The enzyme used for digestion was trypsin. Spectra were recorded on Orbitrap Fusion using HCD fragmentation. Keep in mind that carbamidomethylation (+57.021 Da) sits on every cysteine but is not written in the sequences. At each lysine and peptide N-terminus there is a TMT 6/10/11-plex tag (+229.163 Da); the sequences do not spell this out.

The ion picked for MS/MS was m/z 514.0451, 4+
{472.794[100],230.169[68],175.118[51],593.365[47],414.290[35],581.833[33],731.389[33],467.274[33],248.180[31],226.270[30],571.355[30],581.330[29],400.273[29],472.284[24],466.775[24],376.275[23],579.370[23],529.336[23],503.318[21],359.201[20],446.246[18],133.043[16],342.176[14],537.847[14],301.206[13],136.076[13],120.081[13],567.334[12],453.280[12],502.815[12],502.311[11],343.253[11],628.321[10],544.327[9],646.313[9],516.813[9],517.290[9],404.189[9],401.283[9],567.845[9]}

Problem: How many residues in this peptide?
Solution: Peptide length = 13 residues.

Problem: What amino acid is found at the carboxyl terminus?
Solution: R (arginine).

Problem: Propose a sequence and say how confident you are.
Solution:
#1 EKLDLQHCVLPSR	0.99

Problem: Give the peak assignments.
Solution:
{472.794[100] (b4++),230.169[68] (whole tag),175.118[51] (y1),593.365[47] (b6++),414.290[35] (?),581.833[33] (?),731.389[33] (y6),467.274[33] (?),248.180[31] (?),226.270[30] (?),571.355[30] (y5),581.330[29] (?),400.273[29] (?),472.284[24] (y4),466.775[24] (?),376.275[23] (?),579.370[23] (?),529.336[23] (b5++),503.318[21] (?),359.201[20] (y3),446.246[18] (?),133.043[16] (immonium C(cam)),342.176[14] (y3-NH3),537.847[14] (?),301.206[13] (?),136.076[13] (?),120.081[13] (?),567.334[12] (?),453.280[12] (?),502.815[12] (?),502.311[11] (?),343.253[11] (?),628.321[10] (?),544.327[9] (?),646.313[9] (?),516.813[9] (?),517.290[9] (?),404.189[9] (?),401.283[9] (?),567.845[9] (?)}

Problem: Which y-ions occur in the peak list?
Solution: y1, y3, y4, y5 and y6.

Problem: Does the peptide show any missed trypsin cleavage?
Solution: 1; cleavage was missed after K2.

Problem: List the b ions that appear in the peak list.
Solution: b4, b5 and b6.

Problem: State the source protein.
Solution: Fanconi anemia group D2 protein (FANCD2, Q9BXW9), residues 303 to 315.